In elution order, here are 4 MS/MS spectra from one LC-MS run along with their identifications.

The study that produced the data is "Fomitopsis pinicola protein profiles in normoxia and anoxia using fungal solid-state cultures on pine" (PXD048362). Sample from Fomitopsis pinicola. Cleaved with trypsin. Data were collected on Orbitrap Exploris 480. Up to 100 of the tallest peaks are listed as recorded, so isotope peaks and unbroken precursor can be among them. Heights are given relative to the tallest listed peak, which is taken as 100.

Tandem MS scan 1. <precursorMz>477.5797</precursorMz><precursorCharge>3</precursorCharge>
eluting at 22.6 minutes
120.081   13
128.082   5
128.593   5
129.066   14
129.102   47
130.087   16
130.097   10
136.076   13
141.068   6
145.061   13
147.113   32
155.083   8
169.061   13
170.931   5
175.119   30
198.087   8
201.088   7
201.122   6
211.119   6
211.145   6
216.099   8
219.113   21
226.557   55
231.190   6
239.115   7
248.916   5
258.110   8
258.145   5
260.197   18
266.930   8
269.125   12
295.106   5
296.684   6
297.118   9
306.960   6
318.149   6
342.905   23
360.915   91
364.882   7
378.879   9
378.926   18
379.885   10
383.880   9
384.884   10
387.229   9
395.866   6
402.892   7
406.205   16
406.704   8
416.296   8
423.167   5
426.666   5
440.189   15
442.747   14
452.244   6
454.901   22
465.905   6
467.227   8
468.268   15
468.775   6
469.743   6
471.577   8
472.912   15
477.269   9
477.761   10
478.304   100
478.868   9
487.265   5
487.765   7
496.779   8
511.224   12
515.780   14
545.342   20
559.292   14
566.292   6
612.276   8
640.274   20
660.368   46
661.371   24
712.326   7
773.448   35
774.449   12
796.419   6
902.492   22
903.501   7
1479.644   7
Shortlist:
1) QGGASGAELDEIKR - secure
Mods: none; Explained intensity: 30%; Order taken from the database: Q1-A4, I12-K13
Labelled peaks:
175.119 y1
416.296 y3
545.342 y4
660.368 y5
773.448 y6
387.229 y6²⁺
902.492 y7
487.265 y8²⁺
515.780 y9²⁺
559.292 y10²⁺
442.747 y7-H2O²⁺
169.061 b2-NH3
297.118 b4-NH3
440.189 b6-H2O
511.224 b7-H2O
640.274 b8-H2O
471.577 precursor-H2O³⁺
198.087 internal GAS-H2O
216.099 internal GAS
258.110 internal GAE
661.371 y5+i
774.449 y6+i
903.501 y7+i

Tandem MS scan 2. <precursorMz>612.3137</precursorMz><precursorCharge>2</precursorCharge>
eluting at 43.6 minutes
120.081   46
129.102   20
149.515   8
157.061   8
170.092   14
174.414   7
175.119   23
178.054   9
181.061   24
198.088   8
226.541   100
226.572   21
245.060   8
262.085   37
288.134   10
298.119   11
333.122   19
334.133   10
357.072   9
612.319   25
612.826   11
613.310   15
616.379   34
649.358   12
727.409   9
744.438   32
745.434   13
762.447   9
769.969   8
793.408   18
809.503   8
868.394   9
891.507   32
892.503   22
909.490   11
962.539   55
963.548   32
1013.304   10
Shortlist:
1) NM[+15.9949]AFQGITAVR - secure
Mods: oxidation on M2; Explained intensity: 47%; Protein match: leucine--tRNA ligase (FOMPIDRAFT_1054942, S8EYC5); Order taken from the database: N1-M2, G6-V10
Labelled peaks:
175.119 y1
616.379 y6
744.438 y7
891.507 y8
962.539 y9
262.085 b2
333.122 b3
727.409 y7-NH3
198.088 b2-CH4SO
245.060 b2-NH3
120.081 immonium F
892.503 y8+i
963.548 y9+i

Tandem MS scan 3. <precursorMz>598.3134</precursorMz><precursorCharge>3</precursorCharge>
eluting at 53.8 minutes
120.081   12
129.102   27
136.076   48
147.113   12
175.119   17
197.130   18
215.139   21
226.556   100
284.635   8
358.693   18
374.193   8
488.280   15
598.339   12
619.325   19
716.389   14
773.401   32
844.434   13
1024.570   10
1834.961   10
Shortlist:
1) LQDKLSTYAGPMDVVR - probable
Mods: none; Explained intensity: 42%; Protein match: Mitochondrial carrier (FOMPIDRAFT_1030957, S8E284); Order taken from the database: L1-Y8, D13-V15
Labelled peaks:
175.119 y1
488.280 y4
619.325 y5
716.389 y6
358.693 y6²⁺
773.401 y7
844.434 y8
136.076 immonium Y

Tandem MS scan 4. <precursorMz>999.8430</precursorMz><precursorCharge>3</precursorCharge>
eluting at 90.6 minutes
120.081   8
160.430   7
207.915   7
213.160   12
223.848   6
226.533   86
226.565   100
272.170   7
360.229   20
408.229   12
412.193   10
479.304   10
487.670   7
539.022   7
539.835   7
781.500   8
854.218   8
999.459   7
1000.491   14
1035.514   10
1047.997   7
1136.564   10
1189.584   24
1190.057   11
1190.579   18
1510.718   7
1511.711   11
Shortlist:
1) VIFFLPWQGNTIAGTTDTPAHVETEPR - probable
Mods: none; Explained intensity: 29%; Order taken from the database: V1-I2, F4-L5, P6-W7, Q8-A13, G14-D17, P19-E25, P26-R27
Labelled peaks:
272.170 y2
1035.514 y9
1136.564 y10
1510.718 y14
1047.997 y20²⁺
1189.584 y22²⁺
213.160 b2
360.229 b3
408.229 internal IFF
120.081 immonium F
1511.711 y14+i